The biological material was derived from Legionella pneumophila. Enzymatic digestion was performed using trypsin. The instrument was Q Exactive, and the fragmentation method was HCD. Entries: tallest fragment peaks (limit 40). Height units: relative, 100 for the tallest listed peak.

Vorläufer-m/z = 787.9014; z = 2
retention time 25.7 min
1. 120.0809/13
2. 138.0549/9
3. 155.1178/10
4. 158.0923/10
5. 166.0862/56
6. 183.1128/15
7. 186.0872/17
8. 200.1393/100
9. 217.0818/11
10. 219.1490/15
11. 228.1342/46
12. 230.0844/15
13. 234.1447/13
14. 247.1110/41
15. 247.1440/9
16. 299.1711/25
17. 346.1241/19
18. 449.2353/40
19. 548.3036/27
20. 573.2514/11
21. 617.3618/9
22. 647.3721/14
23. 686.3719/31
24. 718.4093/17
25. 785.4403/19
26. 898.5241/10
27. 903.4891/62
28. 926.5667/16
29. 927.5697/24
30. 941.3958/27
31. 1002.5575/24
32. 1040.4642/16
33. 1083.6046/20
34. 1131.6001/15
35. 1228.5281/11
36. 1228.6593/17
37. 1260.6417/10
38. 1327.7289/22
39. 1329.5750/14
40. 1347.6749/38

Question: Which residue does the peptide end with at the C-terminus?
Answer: Lysine, written K.

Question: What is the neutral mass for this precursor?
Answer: It is 1573.788 Da, since (m/z − 1.00728) × 2 gives that value.

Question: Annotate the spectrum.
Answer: internal GQ-28 = 158.09, internal GQ = 186.09, a_2 = 200.14, internal SE = 217.08, b_2 = 228.13, y_2 = 234.14, internal QAV = 299.17, internal SEQ(+0.98) = 346.12, y_4 = 449.24, y_5 = 548.30, b_5 = 573.25, y_6 = 647.37, y_7 = 718.41, y_9 = 903.49, y_10 = 1002.56, y_11 = 1131.60, y_12 = 1260.64, y_13 = 1347.67

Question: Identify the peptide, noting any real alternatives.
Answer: NISEQ(+0.98)VGQAVVSQSK (confidence 0.90)

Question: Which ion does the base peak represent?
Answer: m/z 200.1393 is assigned as a_2, that is, the first 2 residues (NI), charge 1+, minus CO.

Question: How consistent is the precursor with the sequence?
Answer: -4.1 ppm, based on a calculated m/z of 787.9047.